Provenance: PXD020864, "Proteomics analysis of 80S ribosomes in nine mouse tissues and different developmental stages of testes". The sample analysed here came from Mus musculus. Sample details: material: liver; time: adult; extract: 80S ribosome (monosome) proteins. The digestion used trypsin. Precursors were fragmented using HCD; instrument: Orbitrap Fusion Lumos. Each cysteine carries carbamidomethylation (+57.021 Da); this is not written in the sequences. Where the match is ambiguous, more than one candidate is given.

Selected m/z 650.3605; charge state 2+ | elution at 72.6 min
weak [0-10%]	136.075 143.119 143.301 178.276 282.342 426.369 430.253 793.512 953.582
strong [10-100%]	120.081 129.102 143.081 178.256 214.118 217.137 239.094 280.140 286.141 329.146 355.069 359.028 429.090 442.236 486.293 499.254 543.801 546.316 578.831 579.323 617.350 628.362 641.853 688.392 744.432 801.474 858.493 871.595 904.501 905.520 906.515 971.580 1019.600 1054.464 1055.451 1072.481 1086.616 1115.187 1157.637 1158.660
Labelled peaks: 546.316: y4, 617.350: y5 +A, 688.392: y6 +A, 801.474: y7 +L, 858.493: y8 +G, 971.580: y9 +I, 486.293: y9++, 1086.616: y10 +D, 543.801: y10++, 1157.637: y11 +A, 579.323: y11++, 143.081: b1 +[+43.0058]-V, 214.118: b2 +A, 329.146: b3 +D, 442.236: b4 +I, 499.254: b5 +G, 129.102: y1-H2O, 641.853: prec-NH3++, 286.141: DIG internal
Possible sequences:
1. [+43.0058]-VADIGLAAWGRK 0.85
Precursor mass error: -2.4 ppm
Share of listed intensity explained: 51%
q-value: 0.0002